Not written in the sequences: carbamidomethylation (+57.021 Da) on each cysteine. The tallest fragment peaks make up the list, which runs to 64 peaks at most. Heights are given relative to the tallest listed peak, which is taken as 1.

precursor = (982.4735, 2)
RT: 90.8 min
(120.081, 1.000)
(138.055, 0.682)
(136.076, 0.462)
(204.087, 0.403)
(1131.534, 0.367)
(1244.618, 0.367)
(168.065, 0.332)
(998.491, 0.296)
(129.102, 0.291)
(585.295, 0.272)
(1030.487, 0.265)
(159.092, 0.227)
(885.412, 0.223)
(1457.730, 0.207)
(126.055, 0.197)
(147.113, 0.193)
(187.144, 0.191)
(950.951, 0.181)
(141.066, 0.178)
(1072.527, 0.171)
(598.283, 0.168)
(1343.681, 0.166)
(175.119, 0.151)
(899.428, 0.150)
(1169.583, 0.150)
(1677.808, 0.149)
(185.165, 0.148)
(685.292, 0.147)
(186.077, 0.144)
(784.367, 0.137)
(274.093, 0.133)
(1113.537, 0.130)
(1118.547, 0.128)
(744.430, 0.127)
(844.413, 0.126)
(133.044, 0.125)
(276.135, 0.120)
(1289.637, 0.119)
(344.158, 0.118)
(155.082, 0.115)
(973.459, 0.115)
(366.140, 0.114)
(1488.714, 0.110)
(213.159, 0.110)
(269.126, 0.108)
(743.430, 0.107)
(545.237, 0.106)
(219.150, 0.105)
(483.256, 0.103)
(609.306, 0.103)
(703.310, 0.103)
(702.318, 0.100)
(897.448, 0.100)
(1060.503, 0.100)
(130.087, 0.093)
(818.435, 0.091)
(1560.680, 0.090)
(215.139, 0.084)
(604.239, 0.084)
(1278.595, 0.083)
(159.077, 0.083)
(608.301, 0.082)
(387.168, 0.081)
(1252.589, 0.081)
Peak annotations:
imm. F	120.081
imm. Y	136.076
b_2-H2O	141.066
b_2	159.077
b_3-H2O	269.126
b_4	344.158
y_4	483.256
y_5	598.283
b_6-NH3	604.239
b_7-H2O	702.318
b_7-NH3	703.310
y_7	844.413
y_8	973.459
y_9	1030.487
y_10	1131.534
y_11	1244.618
y_12	1343.681
y_13	1457.730
y_15	1677.808
Call: GTQGYNVLTGEFVDHVLD [very high]
Modifications: none
Elemental formula: C87H130N22O30
Calculated mass: 1962.9323 Da
Explained intensity: 37%
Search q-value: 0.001
Protein's organism: Dicentrarchus labrax
Neutral mass: 1962.932 Da
Termini: one end was not made by the enzyme

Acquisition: This sample is of Dicentrarchus labrax origin. Enzymatic digestion was performed using trypsin. The instrument was Orbitrap Exploris 480.